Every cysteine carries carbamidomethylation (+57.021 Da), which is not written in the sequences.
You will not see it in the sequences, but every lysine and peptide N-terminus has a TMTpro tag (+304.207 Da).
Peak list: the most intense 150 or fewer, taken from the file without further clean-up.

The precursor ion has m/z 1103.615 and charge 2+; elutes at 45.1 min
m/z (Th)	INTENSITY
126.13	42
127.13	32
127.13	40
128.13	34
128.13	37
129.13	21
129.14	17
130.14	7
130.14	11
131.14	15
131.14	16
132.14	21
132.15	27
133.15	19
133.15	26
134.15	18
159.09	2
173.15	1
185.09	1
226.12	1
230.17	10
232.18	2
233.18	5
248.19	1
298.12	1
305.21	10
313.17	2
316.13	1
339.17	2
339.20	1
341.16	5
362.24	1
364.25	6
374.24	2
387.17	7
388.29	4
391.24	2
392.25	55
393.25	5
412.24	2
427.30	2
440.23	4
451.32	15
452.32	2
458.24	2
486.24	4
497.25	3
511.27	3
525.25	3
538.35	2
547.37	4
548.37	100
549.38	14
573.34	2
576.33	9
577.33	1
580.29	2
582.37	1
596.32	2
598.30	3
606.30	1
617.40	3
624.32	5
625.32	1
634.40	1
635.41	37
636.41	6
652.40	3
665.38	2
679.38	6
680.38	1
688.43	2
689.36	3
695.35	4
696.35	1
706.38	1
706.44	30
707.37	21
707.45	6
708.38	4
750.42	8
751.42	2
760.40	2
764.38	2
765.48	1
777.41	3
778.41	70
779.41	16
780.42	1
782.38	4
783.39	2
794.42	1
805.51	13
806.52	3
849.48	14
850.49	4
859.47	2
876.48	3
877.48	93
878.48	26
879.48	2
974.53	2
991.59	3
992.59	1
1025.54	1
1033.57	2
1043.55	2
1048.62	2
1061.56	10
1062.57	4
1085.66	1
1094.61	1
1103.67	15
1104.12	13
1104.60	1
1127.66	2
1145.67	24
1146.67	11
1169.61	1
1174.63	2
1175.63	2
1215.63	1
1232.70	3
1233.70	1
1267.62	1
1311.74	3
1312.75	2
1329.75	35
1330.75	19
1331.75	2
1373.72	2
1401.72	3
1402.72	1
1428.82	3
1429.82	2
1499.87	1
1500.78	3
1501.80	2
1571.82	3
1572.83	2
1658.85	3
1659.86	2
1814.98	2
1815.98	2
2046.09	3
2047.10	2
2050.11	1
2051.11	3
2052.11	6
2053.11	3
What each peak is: 451.32: y1 +K; 548.37: y2 +P; 635.41: y3 +S; 706.44: y4 +A; 805.51: y5 +V; 991.59: y6 +W; 1048.62: y7 +G; 1145.67: y8 +P; 573.34: y8++; 1232.70: y9 +S; 1329.75: y10 +P; 665.38: y10++; 1428.82: y11 +V; 1499.87: y12 +A; 859.47: y14++ +SM; 1814.98: y15 +P; 392.25: b1 +S; 576.33: b3 +PS; 707.37: b4 +M; 778.41: b5 +A; 877.48: b6 +V; 974.53: b7 +P; 1061.56: b8 +S; 1215.63: b10 +PG; 1401.72: b11 +W; 1500.78: b12 +V; 1571.82: b13 +A; 1658.85: b14 +S; 617.40: y3-H2O; 688.43: y4-H2O; 1127.66: y8-H2O; 1311.74: y10-H2O; 689.36: b4-H2O; 760.40: b5-H2O; 1043.55: b8-H2O; 364.25: a1; 679.38: a4; 750.42: a5; 849.48: a6; 1033.57: a8; 1373.72: a11; 1094.61: precursor-H2O++; 185.09: int(PS); 298.12: int(PSM-H2O); 316.13: int(PSM); 339.17: int(PSPG); 341.16: int(PGW); 387.17: int(PSMA); 440.23: int(PGWV); 486.24: int(PSMAV); 511.27: int(PGWVA); 525.25: int(PSPGW); 598.30: int(PGWVAS); 624.32: int(PSPGWV); 159.09: imm. W; 305.21: tag ion; 126.13: reporter ion; 127.13: reporter ion; 127.13: reporter ion; 128.13: reporter ion; 128.13: reporter ion; 129.13: reporter ion; 129.14: reporter ion; 130.14: reporter ion; 130.14: reporter ion; 131.14: reporter ion; 131.14: reporter ion; 132.14: reporter ion; 132.15: reporter ion; 133.15: reporter ion; 133.15: reporter ion; 134.15: reporter ion; 393.25: b1 isotope; 452.32: y1 isotope; 549.38: y2 isotope; 577.33: b3 isotope; 625.32: int(PSPGWV) isotope; 636.41: y3 isotope; 680.38: a4 isotope; 707.45: y4 isotope; 708.38: b4 isotope; 751.42: a5 isotope; 779.41: b5 isotope; 780.42: b5 2nd isotope; 806.52: y5 isotope; 850.49: a6 isotope; 878.48: b6 isotope; 879.48: b6 2nd isotope; 992.59: y6 isotope; 1062.57: b8 isotope; 1146.67: y8 isotope; 1233.70: y9 isotope; 1312.75: y10-H2O isotope; 1330.75: y10 isotope; 1331.75: y10 2nd isotope; 1402.72: b11 isotope; 1429.82: y11 isotope; 1501.80: b12 isotope; 1572.83: b13 isotope; 1659.86: b14 isotope; 1815.98: y15 isotope
Likeliest peptide: SPSMAVPSPGWVASPK
Estimated confidence: 99%
Other contenders: n/a
Formula: C88[13C]14H162N20[15N]4O27S; Theoretical neutral mass: 2205.2113 Da; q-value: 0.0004; Species: Homo sapiens

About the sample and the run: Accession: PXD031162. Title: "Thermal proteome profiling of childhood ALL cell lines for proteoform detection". The sample material stems from Homo sapiens. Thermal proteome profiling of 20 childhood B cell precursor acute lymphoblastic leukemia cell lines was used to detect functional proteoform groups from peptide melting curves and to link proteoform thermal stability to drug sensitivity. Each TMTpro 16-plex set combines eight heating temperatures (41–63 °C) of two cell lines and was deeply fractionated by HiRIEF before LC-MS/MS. Sample details: material: cells; health: childhood B cell precursor acute lymphoblastic leukemia; extract: soluble protein after heat treatment; fraction: 56. Proteins were digested with trypsin. Which instrument and fragmentation? Q Exactive HF and HCD.